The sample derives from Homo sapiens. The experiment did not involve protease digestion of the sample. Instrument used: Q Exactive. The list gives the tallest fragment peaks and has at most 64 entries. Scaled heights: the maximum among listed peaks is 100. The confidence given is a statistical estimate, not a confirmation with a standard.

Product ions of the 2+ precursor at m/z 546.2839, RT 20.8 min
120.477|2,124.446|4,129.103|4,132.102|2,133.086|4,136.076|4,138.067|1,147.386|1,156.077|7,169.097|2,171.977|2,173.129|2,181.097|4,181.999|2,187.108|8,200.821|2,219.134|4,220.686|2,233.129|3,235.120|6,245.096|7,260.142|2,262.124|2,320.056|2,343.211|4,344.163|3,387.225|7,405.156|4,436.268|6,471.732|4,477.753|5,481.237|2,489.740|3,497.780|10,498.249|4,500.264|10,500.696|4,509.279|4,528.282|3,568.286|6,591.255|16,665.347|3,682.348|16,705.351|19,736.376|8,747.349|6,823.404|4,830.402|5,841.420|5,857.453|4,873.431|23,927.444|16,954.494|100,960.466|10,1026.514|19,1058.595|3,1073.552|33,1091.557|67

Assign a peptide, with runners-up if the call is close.
HPERGQPASL - 99%

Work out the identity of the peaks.
954.49 -> y(9), 1091.56 -> p, 873.43 -> b(8), 705.35 -> b(6), 960.47 -> b(9), 387.23 -> y(4), 568.29 -> int. PERGQ, 235.12 -> b(2), 477.75 -> y(9)^2, 471.73 -> b(9)-H2O^2, 219.13 -> y(2), 857.45 -> y(8), 498.25 -> y(5)-NH3, 132.10 -> y(1)

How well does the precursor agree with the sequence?
The mass error is +1.2 ppm, as the calculated m/z is 546.2833.

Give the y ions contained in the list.
y1, y2, y4, y8 and y9.

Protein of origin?
Polyamine-transporting ATPase 13A2 (ATP13A2, Q9NQ11), residues 780 to 789.